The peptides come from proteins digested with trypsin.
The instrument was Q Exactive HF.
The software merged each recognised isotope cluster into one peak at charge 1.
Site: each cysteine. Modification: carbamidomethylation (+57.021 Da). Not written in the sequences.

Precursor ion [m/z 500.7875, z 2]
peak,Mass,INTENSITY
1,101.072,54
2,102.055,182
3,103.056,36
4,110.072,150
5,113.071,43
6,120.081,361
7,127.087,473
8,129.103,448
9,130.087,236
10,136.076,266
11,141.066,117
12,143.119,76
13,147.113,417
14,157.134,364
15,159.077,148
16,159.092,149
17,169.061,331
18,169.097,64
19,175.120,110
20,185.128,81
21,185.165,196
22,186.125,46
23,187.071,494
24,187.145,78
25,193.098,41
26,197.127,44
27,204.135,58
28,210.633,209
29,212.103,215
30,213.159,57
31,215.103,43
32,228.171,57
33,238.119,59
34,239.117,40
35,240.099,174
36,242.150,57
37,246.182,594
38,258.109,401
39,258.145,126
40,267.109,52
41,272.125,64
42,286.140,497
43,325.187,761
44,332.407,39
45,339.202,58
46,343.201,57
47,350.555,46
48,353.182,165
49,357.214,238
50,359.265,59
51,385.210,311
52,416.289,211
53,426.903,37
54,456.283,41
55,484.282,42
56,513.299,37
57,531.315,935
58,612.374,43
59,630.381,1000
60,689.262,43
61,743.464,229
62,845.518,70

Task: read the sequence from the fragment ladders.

The precursor ion at m/z 500.7875 carries charge 2+, so its neutral mass is 999.560 Da.

y fragments, read from the C-terminus, starting with one water and one proton (19.018):
y1 147.113: +128.095 = K
y2 246.182: +99.069 = V
y3 359.265: +113.083 = L/I
y4 416.289: +57.024 = G
y5 531.315: +115.026 = tentatively D
y6 630.381: +99.066 = V
y7 743.464: +113.083 = L/I
Gap from the last y ion to MH+: 257.10 = possibly A + W, or E + Q

b-ion ladder, read starting at the N-terminus, from a single proton (1.007):
b 187.071: +186.064 = possibly W, or A + D, or E + G
b 258.109: +71.038 = A

Putting the steps together: [186.064]ALV[115.026]GLVK. This is not a full sequence. Mass does not tell L from I, so L stands for either.

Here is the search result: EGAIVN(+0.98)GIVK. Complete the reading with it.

The gap of 186.064 is EG, calculated 186.064.
The gap of 115.026 is N(+0.98), calculated 115.027.
The peptide's calculated mass is 999.560 Da.

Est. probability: 0.99
Peak identities: a1 = 102.055 | y1-H2O = 129.103 | y1-NH3 = 130.087 | y1 = 147.113 | int(AI-CO) = 157.134 | a2 = 159.077 | b2-H2O = 169.061 | int(AI) = 185.128 | int(IV-CO) = 185.165 | b2 = 187.071 | int(IV) = 213.159 | int(VN(+0.98)) = 215.103 | y2-H2O = 228.171 | b3-H2O = 240.099 | int(GAI) = 242.150 | y2 = 246.182 | b3 = 258.109 | int(VN(+0.98)G) = 272.125 | int(N(+0.98)GI) = 286.140 | b4-H2O = 353.182 | y3 = 359.265 | int(IVN(+0.98)G) = 385.210 | y4 = 416.289 | y5 = 531.315 | y6 = 630.381 | y7 = 743.464